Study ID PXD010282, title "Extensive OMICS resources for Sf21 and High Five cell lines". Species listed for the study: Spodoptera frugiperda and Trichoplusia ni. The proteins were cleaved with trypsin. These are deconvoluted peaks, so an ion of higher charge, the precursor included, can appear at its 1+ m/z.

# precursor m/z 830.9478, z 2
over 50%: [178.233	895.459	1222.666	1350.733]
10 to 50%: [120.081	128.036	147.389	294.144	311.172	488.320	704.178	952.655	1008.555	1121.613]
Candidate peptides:
1) NPVQTLIYEDTVIR [90%]
PTMs: none; Theoretical neutral mass: 1659.8832 Da; Share of listed intensity explained: 71%; Backbone bonds with an ion: 6 of 13; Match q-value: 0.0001; Species: Trichoplusia ni; Order taken from the database: N1-V3, Y8-D10, T11-R14
Ions assigned: 294.14 b3-NH3; 311.17 b3; 488.32 y4; 895.46 y7; 1008.56 y8; 1121.61 y9; 1222.67 y10; 1350.73 y11